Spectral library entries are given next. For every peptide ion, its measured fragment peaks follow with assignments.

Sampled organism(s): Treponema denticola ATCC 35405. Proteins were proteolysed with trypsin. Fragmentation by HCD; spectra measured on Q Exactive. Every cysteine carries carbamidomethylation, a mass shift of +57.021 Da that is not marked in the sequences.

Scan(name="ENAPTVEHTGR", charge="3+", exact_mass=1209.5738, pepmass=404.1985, mz=np.array([325.899, 129.102, 266.944, 323.909, 343.909, 599.289, 265.894, 173.129, 226.082, 470.247, 799.404, 244.166, 698.359, 269.124, 283.905, 333.187, 252.098, 171.113, 326.943, 295.887, 199.108, 181.097, 147.113, 175.119, 292.863, 120.081, 248.933, 235.626, 266.901, 448.731, 264.944, 343.862, 248.892, 152.952, 300.149, 181.061, 226.118, 201.124, 277.877, 246.936]), I=np.array([100, 16, 11, 11, 11, 9, 9, 8, 7, 7, 6, 6, 6, 6, 5, 5, 4, 4, 4, 4, 4, 4, 4, 4, 3, 3, 3, 3, 3, 3, 3, 3, 3, 3, 3, 3, 3, 3, 3, 3]), label=["", "", "", "", "", "y5", "", "", "b2-H2O", "y4", "y7", "", "y6", "", "", "y3", "", "", "", "", "", "", "", "y1", "", "", "", "y4++", "", "y8++", "", "", "", "", "y5++", "", "", "", "", ""])
Chance of being right: 99%